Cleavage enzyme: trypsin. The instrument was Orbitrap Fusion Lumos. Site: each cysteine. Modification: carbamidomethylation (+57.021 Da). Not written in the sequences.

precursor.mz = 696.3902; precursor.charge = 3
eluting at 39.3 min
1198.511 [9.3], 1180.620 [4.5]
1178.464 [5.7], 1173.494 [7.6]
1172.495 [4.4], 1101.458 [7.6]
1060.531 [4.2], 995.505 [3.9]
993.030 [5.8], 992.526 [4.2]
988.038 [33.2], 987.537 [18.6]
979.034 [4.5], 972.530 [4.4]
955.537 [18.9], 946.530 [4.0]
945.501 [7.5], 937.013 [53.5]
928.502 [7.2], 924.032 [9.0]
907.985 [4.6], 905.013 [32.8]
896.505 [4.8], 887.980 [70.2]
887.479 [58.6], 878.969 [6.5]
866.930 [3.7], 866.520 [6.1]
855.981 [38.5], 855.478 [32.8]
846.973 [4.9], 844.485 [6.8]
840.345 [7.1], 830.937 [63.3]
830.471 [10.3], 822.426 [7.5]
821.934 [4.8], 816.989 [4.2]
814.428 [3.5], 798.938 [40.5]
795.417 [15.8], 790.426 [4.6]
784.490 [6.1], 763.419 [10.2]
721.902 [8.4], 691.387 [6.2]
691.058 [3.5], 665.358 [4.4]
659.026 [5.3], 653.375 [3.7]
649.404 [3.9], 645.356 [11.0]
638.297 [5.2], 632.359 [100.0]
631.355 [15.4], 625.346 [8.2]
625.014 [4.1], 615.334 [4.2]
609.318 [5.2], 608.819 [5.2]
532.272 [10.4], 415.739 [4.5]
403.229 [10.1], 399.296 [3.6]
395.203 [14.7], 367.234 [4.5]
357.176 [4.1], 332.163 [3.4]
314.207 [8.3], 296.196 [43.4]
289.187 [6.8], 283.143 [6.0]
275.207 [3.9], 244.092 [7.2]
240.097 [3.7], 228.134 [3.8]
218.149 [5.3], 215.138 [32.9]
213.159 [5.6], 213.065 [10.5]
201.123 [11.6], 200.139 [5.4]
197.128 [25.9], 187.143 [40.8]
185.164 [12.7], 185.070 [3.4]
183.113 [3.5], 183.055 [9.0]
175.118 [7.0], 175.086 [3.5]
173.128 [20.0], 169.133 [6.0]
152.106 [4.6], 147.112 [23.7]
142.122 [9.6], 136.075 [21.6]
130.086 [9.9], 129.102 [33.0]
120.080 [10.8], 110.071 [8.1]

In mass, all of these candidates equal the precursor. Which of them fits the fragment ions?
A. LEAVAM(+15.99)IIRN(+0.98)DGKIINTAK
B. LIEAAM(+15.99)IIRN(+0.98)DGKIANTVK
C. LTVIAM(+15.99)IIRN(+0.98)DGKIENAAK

LTVIAM(+15.99)IIRN(+0.98)DGKIENAAK, choice C.

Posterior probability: 0.99
Interpreted peaks:
y1-H2O	129.102
y1-NH3	130.086
y1	147.112
a2	187.143
b2-H2O	197.128
y2-H2O	200.139
y2-NH3	201.123
b2	215.138
y2	218.149
y3	289.187
b3-H2O	296.196
b3	314.207
internal-IAM(+15.99)	332.163
internal-IEN	357.176
y4	403.229
y8++	415.739
y5	532.272
y11++	608.819
y11++ 13C	609.318
y17+++	625.014
y17+++ 13C	625.346
y12++	665.358
b13++	721.902
y14-CH4SO++	763.419
y14++	795.417
y15-CH4SO++	798.938
y15-H2O++	821.934
y15-NH3++	822.426
y8	830.471
y15++	830.937
y16-CH4SO++	855.478
y16-CH4SO++ 13C	855.981
y16-NH3++	878.969
y16++	887.479
y16++ 13C	887.980
y17-CH4SO++	905.013
y17-NH3++	928.502
y17++	937.013
y9	945.501
y18-CH4SO++	955.537
y18++	987.537
y18++ 13C	988.038
y10	1060.531